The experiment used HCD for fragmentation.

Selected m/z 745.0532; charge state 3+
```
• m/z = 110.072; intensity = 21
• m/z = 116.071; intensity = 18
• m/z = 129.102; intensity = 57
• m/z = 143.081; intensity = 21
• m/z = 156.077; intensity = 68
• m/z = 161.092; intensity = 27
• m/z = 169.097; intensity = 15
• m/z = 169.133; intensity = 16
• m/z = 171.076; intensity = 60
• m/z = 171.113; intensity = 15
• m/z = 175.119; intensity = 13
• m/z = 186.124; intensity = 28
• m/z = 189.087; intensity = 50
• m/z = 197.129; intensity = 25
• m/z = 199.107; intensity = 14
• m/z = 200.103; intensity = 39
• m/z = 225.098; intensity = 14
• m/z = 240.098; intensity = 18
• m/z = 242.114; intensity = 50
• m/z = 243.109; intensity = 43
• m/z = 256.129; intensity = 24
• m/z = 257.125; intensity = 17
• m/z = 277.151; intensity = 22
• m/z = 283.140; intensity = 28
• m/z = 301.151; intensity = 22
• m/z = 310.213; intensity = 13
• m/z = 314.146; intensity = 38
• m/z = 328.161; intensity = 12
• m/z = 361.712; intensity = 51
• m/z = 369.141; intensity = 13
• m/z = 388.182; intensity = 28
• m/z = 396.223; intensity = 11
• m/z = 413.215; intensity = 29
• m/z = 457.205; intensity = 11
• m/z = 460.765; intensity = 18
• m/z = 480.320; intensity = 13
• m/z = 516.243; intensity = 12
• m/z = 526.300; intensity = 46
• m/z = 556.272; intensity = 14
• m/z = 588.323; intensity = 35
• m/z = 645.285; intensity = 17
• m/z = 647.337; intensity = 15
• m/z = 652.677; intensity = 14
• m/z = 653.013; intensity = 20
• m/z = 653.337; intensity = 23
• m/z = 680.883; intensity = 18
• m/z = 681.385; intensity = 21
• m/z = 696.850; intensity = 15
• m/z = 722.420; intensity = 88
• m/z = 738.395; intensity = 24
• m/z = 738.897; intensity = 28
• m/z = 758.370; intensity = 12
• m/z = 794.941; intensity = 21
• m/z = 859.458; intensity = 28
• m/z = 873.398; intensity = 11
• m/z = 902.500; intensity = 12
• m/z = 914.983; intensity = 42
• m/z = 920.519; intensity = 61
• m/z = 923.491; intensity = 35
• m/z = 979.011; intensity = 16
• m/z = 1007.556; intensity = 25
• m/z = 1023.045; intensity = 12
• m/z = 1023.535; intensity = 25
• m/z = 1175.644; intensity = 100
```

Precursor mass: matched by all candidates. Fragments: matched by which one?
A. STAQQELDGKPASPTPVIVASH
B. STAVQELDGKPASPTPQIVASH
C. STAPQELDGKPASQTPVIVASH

A
Count of matched b and y ions: 24 for A, 7 for B and 9 for C.

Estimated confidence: confident
Fragment ions: 110.072: imm. H | 156.077: y(1) | 161.092: a(2) | 169.097: internal PA | 169.133: internal PV-CO | 171.076: b(2)-H2O | 171.113: internal VA | 186.124: internal GK | 189.087: b(2) | 197.129: internal PV | 199.107: internal PT | 200.103: internal AQ | 225.098: y(2)-H2O | 242.114: b(3)-H2O | 243.109: y(2) | 256.129: internal PAS | 257.125: internal QQ | 283.140: internal TAQ-H2O | 301.151: internal TAQ | 310.213: internal PVI | 314.146: y(3) | 328.161: internal AQQ | 361.712: y(7)++ | 388.182: b(4) | 413.215: y(4) | 457.205: internal AQQE | 460.765: y(9)++ | 480.320: internal PVIVA | 516.243: b(5) | 526.300: y(5) | 588.323: y(12)++ | 645.285: b(6) | 680.883: y(14)++ | 681.385: y(14)++ isotope | 696.850: b(14)-H2O++ | 722.420: y(7) | 738.395: y(15)++ | 738.897: y(15)++ isotope | 758.370: b(7) | 794.941: y(16)++ | 859.458: y(17)++ | 873.398: b(8) | 914.983: y(18)-NH3++ | 920.519: y(9) | 923.491: y(18)++ | 979.011: y(19)-NH3++ | 1007.556: y(10) | 1023.045: y(20)++ | 1175.644: y(12)